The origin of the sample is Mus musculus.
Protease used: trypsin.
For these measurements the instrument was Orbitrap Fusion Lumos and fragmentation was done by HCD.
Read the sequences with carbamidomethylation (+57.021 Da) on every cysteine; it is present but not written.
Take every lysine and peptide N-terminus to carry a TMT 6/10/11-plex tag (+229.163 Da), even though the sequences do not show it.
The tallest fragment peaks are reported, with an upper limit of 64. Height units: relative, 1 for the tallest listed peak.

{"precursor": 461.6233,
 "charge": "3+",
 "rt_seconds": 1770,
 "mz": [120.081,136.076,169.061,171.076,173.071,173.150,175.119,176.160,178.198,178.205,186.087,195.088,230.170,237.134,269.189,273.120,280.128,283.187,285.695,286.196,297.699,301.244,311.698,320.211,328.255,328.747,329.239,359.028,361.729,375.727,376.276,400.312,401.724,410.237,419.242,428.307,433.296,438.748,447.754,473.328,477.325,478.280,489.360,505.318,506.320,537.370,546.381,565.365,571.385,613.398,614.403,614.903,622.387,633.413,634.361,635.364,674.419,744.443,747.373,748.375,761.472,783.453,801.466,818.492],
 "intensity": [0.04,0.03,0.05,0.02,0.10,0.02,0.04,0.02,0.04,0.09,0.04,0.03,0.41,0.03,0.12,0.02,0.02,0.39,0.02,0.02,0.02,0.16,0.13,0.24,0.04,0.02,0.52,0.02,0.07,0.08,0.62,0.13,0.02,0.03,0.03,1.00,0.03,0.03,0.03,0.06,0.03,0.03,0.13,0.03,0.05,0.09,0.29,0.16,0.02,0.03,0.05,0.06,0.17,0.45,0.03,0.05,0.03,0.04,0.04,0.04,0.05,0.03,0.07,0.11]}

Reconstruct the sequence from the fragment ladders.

The precursor ion (m/z 461.6233, charge 3+) has a neutral mass of 1381.848 Da.

The y ions, taken from the C-terminus, build up from water plus a proton (19.018):
y1 376.276: +357.258 = K(+229.16)
y2 489.360: +113.084 = L/I
y3 546.381: +57.021 = G
y4 633.413: +87.032 = S
y5 761.472: +128.059 = Q
y6 818.492: +57.020 = G
How far from the last y ion to MH+? 564.36 = unidentified residues

b ladder, read from the N-terminal end, beginning with a proton (1.007):
b1 329.239: +328.232 = V with the terminal +229.16
b2 428.307: +99.068 = V
b3 565.365: +137.058 = H
b4 622.387: +57.022 = G

We match the spectrum to VVHGQSGLK, calculated mass 1381.845 Da. These steps cannot tell L from I.

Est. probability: 99%
Peak labels: 376.276 (y1) | 489.360 (y2) | 546.381 (y3) | 633.413 (y4) | 761.472 (y5) | 818.492 (y6) | 478.280 (y7++) | 329.239 (b1) | 428.307 (b2) | 565.365 (b3) | 283.187 (b3++) | 622.387 (b4) | 311.698 (b4++) | 375.727 (b5++) | 419.242 (b6++) | 447.754 (b7++) | 744.443 (y5-NH3) | 801.466 (y6-NH3) | 410.237 (b6-H2O++) | 438.748 (b7-H2O++) | 301.244 (a1) | 400.312 (a2) | 537.370 (a3) | 186.087 (internal-GQ) | 195.088 (internal-HG) | 237.134 (internal-VH) | 273.120 (internal-GQS) | 230.170 (cleaved tag)